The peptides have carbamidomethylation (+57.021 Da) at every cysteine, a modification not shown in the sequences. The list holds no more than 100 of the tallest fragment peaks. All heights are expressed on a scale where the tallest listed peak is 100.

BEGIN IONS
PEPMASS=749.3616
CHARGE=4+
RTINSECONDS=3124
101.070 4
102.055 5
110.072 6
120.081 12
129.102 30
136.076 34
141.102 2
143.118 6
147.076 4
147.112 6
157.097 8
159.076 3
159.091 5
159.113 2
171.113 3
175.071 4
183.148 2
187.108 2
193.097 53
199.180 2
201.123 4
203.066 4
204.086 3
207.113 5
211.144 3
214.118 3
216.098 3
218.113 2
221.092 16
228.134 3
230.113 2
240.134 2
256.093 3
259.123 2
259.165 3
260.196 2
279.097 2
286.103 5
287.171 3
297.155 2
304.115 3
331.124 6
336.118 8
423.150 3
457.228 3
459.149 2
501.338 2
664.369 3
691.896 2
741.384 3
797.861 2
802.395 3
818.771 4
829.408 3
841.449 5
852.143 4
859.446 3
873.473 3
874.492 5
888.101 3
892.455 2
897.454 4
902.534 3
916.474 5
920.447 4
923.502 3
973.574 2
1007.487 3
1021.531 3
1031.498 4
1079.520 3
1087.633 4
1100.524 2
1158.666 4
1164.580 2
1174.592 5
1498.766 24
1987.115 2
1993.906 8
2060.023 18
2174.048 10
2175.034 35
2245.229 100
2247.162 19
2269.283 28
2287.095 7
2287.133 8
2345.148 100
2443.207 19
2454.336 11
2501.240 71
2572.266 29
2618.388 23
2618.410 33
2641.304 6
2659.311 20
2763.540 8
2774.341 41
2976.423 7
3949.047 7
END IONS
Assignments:
147.112  y1
260.196  y2
501.338  y4
973.574  y8
1087.633  y9
1158.666  y10
916.474  y15^2
2060.023  y18
2175.034  y19
2345.148  y21
2501.240  y23
2572.266  y24
2659.311  y25
2774.341  y26
221.092  b2
336.118  b3
423.150  b4
129.102  y1-H2O
1079.520  y19-NH3^2
2641.304  y25-H2O
193.097  a2
143.118  internal-GL-CO
157.097  internal-GV
159.076  internal-SA
171.113  internal-GL
175.071  internal-DS-CO
203.066  internal-DS
214.118  internal-GVG
216.098  internal-SAG
228.134  internal-AGV
279.097  internal-YD
331.124  internal-DSAG
101.070  immonium Q
102.055  immonium E
136.076  immonium Y
159.091  immonium W
Candidate peptides:
1. GYDSAGVGLDGGNDKDWEANACKIQLIK | near certain
Modifications: only the fixed ones; Molecular formula: C128H200N36O45S; Theoretical neutral mass: 2993.4189 Da; Error: -0.5 ppm; Bond coverage: 14 of 27; Precursor neutral mass: 2993.417 Da

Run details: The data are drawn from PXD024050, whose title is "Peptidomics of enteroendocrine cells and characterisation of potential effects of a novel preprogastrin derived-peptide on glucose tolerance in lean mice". Source organism: Mus musculus. The protease here was trypsin. The peptides were measured on Q Exactive.